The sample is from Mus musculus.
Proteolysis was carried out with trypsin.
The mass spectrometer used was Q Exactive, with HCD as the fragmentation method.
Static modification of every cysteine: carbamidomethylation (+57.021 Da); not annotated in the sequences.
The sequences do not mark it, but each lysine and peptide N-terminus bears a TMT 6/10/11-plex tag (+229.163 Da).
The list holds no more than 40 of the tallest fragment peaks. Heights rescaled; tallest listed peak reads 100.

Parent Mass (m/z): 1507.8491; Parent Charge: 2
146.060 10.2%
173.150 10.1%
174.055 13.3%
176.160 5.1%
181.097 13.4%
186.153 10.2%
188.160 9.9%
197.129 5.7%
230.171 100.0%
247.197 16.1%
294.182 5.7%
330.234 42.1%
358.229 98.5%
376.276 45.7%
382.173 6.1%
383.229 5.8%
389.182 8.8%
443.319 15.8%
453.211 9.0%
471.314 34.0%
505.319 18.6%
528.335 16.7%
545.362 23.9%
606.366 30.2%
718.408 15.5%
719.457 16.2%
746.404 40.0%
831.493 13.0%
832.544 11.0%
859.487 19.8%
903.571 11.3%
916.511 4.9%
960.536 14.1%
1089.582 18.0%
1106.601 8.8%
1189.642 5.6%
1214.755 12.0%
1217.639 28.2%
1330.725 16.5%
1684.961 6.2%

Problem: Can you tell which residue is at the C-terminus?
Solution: Lysine, written K.

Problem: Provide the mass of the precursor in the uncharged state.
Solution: 3013.684 Da, where the mass equals 2 times (m/z − 1.00728).

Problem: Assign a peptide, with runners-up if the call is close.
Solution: QIGW[Dioxidation]LTEQLPSGGTAPTLALLTEK
Probability correct: 90%
Not ruled out: none

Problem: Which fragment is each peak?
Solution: 376.28 (y1), 505.32 (y2), 606.37 (y3), 719.46 (y4), 903.57 (y6), 1214.76 (y9), 1684.96 (y15), 358.23 (b1), 471.31 (b2), 528.34 (b3), 746.40 (b4), 859.49 (b5), 960.54 (b6), 1089.58 (b7), 1217.64 (b8), 1330.73 (b9), 330.23 (a1), 443.32 (a2), 718.41 (a4), 831.49 (a5), 1189.64 (a8), 383.23 (internal APTL), 389.18 (internal IGW[Dioxidation]), 230.17 (whole tag)

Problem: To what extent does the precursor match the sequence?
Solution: The mass error is +3.2 ppm, as the calculated m/z is 1507.8444.

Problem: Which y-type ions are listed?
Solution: y1, y2, y3, y4, y6, y9 and y15.